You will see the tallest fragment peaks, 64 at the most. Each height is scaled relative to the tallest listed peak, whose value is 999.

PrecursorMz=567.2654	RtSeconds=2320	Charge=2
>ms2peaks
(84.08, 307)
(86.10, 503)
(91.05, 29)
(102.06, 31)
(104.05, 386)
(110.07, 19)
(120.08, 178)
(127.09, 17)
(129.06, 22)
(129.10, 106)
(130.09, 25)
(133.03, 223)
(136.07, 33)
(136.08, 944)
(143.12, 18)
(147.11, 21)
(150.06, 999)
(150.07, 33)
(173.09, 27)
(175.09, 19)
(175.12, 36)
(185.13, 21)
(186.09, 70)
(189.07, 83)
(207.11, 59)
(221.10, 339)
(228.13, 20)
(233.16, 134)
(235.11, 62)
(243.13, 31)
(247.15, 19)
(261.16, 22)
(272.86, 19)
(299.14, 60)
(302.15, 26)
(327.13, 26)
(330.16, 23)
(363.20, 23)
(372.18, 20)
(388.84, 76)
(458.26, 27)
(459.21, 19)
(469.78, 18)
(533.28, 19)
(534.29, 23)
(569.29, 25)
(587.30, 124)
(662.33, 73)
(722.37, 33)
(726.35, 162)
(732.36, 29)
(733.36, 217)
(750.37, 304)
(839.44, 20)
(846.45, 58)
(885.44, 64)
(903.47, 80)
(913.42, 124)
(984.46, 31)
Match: KSELEYYAM
P(correct): 0.98
Elemental formula: C51H76N10O17S
Theoretical neutral mass: 1132.5111 Da
Error: +4.6 ppm
Explained intensity: 69%
Bonds covered: 5 of 8
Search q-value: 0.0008
Source protein: Large ribosomal subunit protein eL30 (RPL30, P14120)
Species: Saccharomyces cerevisiae
Specificity: one end was not made by the enzyme
Identified fragments: 150.06: y1 | 221.10: y2 | 458.26: b4 | 587.30: b5 | 750.37: b6 | 913.42: b7 | 984.46: b8 | 569.29: b5-H2O | 732.36: b6-H2O | 722.37: a6 | 885.44: a7 | 207.11: int(YA-CO) | 235.11: int(YA) | 243.13: int(EL) | 299.14: int(YY-CO) | 327.13: int(YY) | 330.16: int(SEL) | 459.21: int(SELE) | 84.08: Imm-K-NH3 | 86.10: Imm-L/I | 102.06: Imm-E | 104.05: Imm-M | 136.08: Imm-Y

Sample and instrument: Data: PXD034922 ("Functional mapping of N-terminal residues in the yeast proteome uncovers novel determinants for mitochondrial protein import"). Source species: Saccharomyces cerevisiae. IgG affinity purification of protein A-tagged NAT subunits with ribosomes; overnight trypsin digestion; nanoLC C18 50 cm column, 98 min gradient; Q Exactive Plus, positive mode, Top20 data-dependent HCD. Sample conditions: strain: BY4741; material: cells; genotype: ARD1-protein A tagged; treatment: bait Ard1p (NatA); extract: IgG affinity purification of translating ribosomes (sel-TRAP). Peptides were generated by digestion with trypsin. Fragmentation = HCD.